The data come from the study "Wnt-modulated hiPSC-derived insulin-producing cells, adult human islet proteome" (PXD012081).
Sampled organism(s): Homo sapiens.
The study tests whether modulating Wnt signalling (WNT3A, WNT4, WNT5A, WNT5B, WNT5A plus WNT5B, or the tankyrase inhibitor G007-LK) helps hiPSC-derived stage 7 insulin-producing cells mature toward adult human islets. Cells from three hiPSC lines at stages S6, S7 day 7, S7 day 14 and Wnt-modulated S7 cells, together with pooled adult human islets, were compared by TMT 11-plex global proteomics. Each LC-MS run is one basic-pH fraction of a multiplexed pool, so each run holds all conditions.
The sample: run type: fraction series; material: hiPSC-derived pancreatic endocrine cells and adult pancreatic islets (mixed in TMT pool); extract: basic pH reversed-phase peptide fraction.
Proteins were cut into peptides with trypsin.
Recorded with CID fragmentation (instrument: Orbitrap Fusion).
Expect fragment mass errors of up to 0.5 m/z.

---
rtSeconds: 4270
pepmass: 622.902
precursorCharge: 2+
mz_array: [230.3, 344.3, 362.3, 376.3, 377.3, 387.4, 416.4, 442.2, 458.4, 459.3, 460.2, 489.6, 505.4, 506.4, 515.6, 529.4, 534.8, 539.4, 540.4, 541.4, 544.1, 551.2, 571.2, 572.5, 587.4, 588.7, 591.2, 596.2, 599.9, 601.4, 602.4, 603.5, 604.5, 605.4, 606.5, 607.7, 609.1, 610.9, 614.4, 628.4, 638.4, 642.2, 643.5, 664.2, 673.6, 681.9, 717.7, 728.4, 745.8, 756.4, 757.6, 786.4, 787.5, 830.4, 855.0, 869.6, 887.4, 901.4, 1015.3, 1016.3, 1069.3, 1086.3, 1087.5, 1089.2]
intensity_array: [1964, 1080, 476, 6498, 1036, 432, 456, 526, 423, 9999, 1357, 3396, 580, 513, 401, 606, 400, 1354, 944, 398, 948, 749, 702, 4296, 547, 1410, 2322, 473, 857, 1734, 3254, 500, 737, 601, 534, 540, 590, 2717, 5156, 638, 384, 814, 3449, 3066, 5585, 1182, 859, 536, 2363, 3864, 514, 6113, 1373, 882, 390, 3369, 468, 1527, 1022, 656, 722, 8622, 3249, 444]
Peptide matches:
1. (+229.16)-NDIALIK(+229.16) [possible]
2. (+229.16)-NDIALLK(+229.16) [possible]
Fragment matches for the first candidate: b1 344.3; y1 376.3; y1 iso1 377.3; b2-NH3 442.2; b2 459.3; b2 iso1 460.2; y2 489.6; b3 572.5; y3 602.4; y3 iso1 603.5; precursor-H2O++ 614.4; b4 643.5; y4 673.6; b5 756.4; y5 786.4; y5 iso1 787.5; b6 869.6; y6 901.4